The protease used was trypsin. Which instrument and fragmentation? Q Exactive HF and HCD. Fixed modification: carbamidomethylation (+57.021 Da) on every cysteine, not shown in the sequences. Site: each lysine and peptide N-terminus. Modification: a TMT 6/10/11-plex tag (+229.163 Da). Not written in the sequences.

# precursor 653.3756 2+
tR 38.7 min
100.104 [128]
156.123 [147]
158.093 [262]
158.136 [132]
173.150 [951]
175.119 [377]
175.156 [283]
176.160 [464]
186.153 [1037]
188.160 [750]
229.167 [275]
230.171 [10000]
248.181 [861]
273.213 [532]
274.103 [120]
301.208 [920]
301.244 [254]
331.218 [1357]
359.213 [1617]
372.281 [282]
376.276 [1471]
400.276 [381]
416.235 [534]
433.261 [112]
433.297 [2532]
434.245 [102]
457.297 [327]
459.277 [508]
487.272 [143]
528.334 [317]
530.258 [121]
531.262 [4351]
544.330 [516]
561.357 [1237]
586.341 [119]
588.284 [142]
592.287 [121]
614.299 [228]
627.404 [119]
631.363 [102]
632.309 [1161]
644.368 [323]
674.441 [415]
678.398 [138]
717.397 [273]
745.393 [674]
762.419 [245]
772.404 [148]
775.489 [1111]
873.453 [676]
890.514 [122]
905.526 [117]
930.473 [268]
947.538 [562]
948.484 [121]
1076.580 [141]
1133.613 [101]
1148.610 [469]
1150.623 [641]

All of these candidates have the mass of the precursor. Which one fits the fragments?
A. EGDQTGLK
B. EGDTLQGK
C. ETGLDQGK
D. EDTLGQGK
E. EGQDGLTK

Pick B, EGDTLQGK. Tally of matched b and y ions: 8 for A, 14 for B, 8 for C, 8 for D and 6 for E.

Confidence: firm, 99%
Fragment matches:
230.171: cleaved tag
274.103: int GDT
331.218: a1
359.213: b1
376.276: y1
416.235: b2
433.297: y2
531.262: b3
544.330: y3-NH3
561.357: y3
614.299: b4-H2O
632.309: b4
644.368: precursor-H2O^2+
674.441: y4
717.397: a5
745.393: b5
775.489: y5
873.453: b6
890.514: y6
930.473: b7
947.538: y7